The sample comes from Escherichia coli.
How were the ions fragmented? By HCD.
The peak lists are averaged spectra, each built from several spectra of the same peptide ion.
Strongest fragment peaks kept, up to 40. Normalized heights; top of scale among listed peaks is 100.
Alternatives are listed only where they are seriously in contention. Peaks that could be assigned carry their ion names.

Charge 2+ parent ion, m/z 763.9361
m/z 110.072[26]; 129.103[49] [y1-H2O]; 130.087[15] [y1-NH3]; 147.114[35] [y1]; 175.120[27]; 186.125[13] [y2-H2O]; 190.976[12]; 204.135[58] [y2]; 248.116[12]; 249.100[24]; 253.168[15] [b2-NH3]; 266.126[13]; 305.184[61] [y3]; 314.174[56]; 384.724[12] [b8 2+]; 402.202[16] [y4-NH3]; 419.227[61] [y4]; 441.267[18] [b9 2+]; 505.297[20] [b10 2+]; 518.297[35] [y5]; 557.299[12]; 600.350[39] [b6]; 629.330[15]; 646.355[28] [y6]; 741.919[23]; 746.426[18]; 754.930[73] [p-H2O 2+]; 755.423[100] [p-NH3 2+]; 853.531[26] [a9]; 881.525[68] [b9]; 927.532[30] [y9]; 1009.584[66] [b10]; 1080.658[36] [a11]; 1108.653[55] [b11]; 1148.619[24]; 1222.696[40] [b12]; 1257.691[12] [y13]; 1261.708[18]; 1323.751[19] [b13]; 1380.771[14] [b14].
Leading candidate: IRATGTPAIQVNTGK (secure)
Molecular formula: C65H115N21O21; Bond coverage: 9 of 14; From protein: Hydrogenase maturation factor HypB (hypB, P0AAN3); Protein positions: 150-164